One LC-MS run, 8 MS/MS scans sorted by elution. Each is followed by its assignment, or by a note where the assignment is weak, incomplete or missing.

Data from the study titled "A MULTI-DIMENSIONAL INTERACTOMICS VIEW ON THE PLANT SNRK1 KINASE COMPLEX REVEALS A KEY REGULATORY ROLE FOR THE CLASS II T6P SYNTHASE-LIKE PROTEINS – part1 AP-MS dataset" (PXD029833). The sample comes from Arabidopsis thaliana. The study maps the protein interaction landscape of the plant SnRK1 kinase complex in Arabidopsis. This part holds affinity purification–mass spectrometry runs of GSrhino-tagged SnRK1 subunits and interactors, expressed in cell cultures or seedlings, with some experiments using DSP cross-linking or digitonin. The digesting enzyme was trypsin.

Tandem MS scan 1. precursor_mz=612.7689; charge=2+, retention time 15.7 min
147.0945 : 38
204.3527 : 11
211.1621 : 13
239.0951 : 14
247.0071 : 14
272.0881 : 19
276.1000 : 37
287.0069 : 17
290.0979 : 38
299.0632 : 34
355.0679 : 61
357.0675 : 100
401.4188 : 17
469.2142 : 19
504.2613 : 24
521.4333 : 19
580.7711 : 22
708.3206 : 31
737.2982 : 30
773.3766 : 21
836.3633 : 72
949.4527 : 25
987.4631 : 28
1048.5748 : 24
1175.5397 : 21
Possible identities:
* AGM(ox)LVDDESSGK, fairly confident, 90%
Fragment ions: [(737.2982, "y7"), (836.3633, "y8"), (949.4527, "y9"), (276.1000, "b3"), (580.7711, "prec-CH4SO 2+")]

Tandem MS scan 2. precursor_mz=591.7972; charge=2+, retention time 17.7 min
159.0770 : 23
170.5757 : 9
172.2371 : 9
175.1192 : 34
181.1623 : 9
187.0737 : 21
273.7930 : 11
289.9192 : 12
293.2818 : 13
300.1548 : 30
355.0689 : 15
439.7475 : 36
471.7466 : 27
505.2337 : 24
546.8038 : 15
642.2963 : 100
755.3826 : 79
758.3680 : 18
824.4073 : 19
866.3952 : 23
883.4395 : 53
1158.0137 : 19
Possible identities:
* DAIQLHNTDR, confident, 99%
Fragment ions: [(175.1192, "y1"), (505.2337, "y4"), (642.2963, "y5"), (755.3826, "y6"), (883.4395, "y7"), (187.0737, "b2"), (300.1548, "b3"), (159.0770, "a2")]

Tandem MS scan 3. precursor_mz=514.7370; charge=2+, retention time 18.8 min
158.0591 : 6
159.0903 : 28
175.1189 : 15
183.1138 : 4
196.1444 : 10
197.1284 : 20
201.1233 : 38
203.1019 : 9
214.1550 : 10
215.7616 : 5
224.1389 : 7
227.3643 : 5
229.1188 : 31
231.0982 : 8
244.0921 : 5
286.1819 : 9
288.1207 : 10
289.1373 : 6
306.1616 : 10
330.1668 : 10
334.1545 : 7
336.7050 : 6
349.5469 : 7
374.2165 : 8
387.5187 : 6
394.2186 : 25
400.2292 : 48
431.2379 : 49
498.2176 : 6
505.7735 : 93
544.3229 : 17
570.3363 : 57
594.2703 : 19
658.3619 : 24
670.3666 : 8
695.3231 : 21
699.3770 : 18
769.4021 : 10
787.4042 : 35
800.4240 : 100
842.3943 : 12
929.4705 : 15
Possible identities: no confident match

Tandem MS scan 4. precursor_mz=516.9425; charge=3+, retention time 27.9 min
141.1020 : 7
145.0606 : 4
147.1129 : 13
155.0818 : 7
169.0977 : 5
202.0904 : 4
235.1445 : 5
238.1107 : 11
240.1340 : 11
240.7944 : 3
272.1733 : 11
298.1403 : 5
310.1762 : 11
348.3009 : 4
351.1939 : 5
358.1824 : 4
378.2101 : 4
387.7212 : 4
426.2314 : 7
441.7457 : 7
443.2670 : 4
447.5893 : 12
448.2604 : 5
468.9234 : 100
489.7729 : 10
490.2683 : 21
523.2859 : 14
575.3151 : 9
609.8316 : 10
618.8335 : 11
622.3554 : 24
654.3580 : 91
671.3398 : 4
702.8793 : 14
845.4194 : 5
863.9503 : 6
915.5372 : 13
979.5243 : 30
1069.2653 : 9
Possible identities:
* SGPAEKPM(ox)IVVNYK, confident, 99%
Protein's organism: Arabidopsis thaliana
Fragment ions: [(147.1129, "y1"), (310.1762, "y2"), (523.2859, "y4"), (622.3554, "y5"), (441.7457, "y7 2+"), (979.5243, "y8"), (490.2683, "y8 2+"), (618.8335, "y10 2+"), (654.3580, "y11 2+"), (702.8793, "y12 2+"), (468.9234, "y12 3+"), (145.0606, "b2"), (609.8316, "y10-H2O 2+"), (141.1020, "internal PA-CO"), (155.0818, "internal GP"), (169.0977, "internal PA"), (298.1403, "internal PAE"), (358.1824, "internal PM(ox)I"), (426.2314, "internal PAEK")]

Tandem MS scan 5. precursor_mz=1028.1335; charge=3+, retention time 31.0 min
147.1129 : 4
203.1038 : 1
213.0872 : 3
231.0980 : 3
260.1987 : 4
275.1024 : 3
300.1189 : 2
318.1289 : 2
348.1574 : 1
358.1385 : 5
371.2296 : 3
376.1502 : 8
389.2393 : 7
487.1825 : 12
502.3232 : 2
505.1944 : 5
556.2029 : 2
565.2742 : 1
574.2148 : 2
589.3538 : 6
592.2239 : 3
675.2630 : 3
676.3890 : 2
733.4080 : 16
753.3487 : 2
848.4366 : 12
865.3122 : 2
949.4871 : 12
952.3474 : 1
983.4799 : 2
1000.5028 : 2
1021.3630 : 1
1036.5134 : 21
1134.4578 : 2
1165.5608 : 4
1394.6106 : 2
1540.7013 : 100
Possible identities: unidentified

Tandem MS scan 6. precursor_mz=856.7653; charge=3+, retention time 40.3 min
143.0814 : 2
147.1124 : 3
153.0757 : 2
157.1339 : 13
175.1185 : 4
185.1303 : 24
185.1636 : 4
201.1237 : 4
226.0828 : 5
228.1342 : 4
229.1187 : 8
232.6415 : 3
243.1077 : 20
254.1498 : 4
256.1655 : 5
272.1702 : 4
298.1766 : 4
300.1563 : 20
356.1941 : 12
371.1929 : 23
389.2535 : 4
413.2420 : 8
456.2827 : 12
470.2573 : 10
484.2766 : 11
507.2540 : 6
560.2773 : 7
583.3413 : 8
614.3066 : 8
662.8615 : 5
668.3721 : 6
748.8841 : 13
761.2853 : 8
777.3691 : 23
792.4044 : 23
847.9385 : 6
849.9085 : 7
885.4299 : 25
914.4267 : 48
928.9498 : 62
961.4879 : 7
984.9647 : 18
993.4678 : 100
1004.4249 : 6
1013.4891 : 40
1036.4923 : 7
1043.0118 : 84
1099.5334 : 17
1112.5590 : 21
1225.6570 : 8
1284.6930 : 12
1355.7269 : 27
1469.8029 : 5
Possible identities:
* ALADLVESADSGDVLVVHYSGHGTR, confident, 99%
Fragment ions: [(175.1185, "y1"), (614.3066, "y6"), (777.3691, "y7"), (914.4267, "y8"), (1013.4891, "y9"), (507.2540, "y9 2+"), (1112.5590, "y10"), (1225.6570, "y11"), (662.8615, "y12 2+"), (748.8841, "y14 2+"), (792.4044, "y15 2+"), (849.9085, "y16 2+"), (885.4299, "y17 2+"), (928.9498, "y18 2+"), (993.4678, "y19 2+"), (1043.0118, "y20 2+"), (1099.5334, "y21 2+"), (185.1303, "b2"), (256.1655, "b3"), (371.1929, "b4"), (484.2766, "b5"), (583.3413, "b6"), (984.9647, "y19-NH3 2+"), (157.1339, "a2"), (456.2827, "a5"), (201.1237, "internal DL-CO"), (229.1187, "internal DL"), (300.1563, "internal LAD"), (413.2420, "internal LADL")]

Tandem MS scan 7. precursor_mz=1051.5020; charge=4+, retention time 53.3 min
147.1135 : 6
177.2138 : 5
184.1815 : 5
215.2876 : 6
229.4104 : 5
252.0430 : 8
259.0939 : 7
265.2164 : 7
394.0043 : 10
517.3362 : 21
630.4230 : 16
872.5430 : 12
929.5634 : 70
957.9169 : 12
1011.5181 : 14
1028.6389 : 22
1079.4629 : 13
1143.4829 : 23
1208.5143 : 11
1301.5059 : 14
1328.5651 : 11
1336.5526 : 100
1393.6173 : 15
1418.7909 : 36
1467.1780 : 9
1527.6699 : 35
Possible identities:
* AHAEDFDAEEGELIKEENEQEEEIFDQVGEILGTLVK, fairly confident, 90%
Fragment ions: [(147.1135, "y1"), (517.3362, "y5"), (630.4230, "y6"), (872.5430, "y8"), (929.5634, "y9"), (1028.6389, "y10"), (1418.7909, "y13"), (1301.5059, "b12"), (1527.6699, "b14"), (1336.5526, "b23 2+"), (259.0939, "internal EE")]

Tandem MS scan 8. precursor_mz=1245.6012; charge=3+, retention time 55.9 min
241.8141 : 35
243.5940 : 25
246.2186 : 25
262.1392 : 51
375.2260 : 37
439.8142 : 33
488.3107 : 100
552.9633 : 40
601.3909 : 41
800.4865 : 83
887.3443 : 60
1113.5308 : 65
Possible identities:
* DGLPEDMEILYVGSLSVDVDSNEQDDVAQILLDK, tentative, 60%
Fragment ions: [(262.1392, "y2"), (375.2260, "y3"), (488.3107, "y4"), (601.3909, "y5"), (800.4865, "y7"), (887.3443, "b8")]